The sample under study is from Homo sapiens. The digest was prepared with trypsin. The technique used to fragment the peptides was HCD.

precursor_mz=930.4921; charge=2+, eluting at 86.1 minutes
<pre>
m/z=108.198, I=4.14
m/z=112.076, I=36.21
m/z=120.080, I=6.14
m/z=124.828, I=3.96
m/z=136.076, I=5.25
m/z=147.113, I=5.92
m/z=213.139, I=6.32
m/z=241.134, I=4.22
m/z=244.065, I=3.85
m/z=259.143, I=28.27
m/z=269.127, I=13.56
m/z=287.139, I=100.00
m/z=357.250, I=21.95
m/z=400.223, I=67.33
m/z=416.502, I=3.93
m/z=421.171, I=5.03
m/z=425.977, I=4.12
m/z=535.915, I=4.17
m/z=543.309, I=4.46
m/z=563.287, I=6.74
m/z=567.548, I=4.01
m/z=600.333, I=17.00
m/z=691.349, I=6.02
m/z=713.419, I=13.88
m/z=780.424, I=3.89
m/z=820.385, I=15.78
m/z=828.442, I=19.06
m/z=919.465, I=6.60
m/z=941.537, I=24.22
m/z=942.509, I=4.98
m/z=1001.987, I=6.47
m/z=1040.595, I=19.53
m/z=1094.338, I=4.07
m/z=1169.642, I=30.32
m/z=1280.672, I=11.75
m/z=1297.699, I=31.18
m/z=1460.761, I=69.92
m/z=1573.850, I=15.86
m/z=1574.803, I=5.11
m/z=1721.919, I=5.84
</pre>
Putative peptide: [Acetyl]-PFIYQEVIDLGGEPIK - 0.99
Modifications: acetylation on the N-terminus; Molecular formula: C88H134N18O26; Theoretical neutral mass: 1858.9717 Da; Bond coverage: 12 of 15; Neutral mass: 1858.970 Da; Order not fixed by the main ion series: P1-F2, G12-E13, P14-I15
Peaks accounted for: y1 = 147.113, y3 = 357.250, y5 = 543.309, y6 = 600.333, y7 = 713.419, y8 = 828.442, y9 = 941.537, y10 = 1040.595, y11 = 1169.642, y12 = 1297.699, y13 = 1460.761, y14 = 1573.850, b2 = 287.139, b3 = 400.223, b4 = 563.287, b5 = 691.349, b6 = 820.385, b7 = 919.465, y12-NH3 = 1280.672, b2-H2O = 269.127, a1 = 112.076, a2 = 259.143, YQE internal = 421.171, F immonium = 120.080, Y immonium = 136.076